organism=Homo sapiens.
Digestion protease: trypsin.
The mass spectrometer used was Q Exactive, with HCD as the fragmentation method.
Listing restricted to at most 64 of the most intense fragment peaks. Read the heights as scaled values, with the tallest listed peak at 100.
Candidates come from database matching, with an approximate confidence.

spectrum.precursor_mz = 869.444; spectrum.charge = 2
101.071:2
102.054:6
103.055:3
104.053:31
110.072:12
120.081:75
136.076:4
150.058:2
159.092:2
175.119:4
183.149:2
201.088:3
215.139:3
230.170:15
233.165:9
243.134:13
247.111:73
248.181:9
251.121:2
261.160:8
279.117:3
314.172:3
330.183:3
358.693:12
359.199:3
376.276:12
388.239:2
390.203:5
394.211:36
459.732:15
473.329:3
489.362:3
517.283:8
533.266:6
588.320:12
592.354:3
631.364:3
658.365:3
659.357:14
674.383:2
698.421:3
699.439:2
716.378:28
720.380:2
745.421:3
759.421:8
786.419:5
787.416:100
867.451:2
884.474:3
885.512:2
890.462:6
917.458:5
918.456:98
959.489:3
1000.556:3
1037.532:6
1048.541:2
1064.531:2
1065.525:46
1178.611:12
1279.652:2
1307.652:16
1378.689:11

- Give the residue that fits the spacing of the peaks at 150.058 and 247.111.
  Difference 97.053, in line with proline (P) (residue mass 97.053).

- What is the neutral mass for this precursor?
  Result 1736.873 Da; calc: (m/z − 1.00728) × 2.

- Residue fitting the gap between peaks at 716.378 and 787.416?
  Gap 71.038: alanine (A), residue mass 71.037.

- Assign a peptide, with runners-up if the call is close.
  (tmt)-GTEAAGAMFLEAIPM (99%)

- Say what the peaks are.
  * 150.058 = y1
* 247.111 = y2
* 388.239 = b2
* 517.283 = b3
* 588.320 = b4
* 659.357 = b5
* 716.378 = b6
* 787.416 = b7
* 918.456 = b8
* 1065.525 = b9
* 1178.611 = b10
* 1307.652 = b11
* 1378.689 = b12
* 631.364 = a5
* 759.421 = a7
* 890.462 = a8
* 1037.532 = a9
* 1279.652 = a11
* 201.088 = internal EA
* 215.139 = internal LE-CO
* 233.165 = internal FL-CO
* 243.134 = internal LE
* 251.121 = internal MF-CO
* 261.160 = internal FL
* 279.117 = internal MF
* 314.172 = internal LEA
* 390.203 = internal FLE
* 102.054 = imm. E
* 104.053 = imm. M
* 120.081 = imm. F
* 230.170 = tag ion

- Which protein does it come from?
  Alpha-1-antitrypsin (SERPINA1, P01009), residues 368 to 382.